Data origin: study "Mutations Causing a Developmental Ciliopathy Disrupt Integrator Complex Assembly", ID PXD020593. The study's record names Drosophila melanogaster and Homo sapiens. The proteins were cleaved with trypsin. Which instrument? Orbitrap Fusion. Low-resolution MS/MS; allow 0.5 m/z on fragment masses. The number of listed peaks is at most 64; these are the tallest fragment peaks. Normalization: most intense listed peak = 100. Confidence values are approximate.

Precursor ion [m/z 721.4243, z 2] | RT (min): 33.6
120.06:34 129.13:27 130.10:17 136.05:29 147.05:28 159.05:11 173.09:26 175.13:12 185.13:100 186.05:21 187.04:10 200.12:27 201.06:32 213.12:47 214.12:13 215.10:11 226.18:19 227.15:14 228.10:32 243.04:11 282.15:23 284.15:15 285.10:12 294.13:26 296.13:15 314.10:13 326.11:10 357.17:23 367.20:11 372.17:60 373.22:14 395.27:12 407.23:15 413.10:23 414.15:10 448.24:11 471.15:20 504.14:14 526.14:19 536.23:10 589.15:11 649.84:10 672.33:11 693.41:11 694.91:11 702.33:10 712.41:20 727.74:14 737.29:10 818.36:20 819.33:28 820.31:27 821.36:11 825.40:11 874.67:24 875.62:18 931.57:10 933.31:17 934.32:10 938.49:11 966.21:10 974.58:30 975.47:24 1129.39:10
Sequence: NLEFLLQIVPQK (prob. 99%)
Calculated monoisotopic mass: 1440.8341 Da
Precursor mass error: -0.0 ppm
Backbone bonds with an ion: 7 of 11
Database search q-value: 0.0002
From protein: Chromatin accessibility complex 16kD protein (Chrac-16, Q9V452)
Taxon: Drosophila melanogaster
Measured neutral mass: 1440.834 Da
Residues whose order the peaks leave open: N1-L2, L6-I8, P10-Q11
Explained peaks: {"y1": 147.05, "y3": 372.17, "y4": 471.15, "y7": 825.40, "y8": 938.49, "b2": 228.10, "b3": 357.17, "b4": 504.14, "a2": 200.12, "a6": 702.33, "immonium F": 120.06, "y3 M+1": 373.22}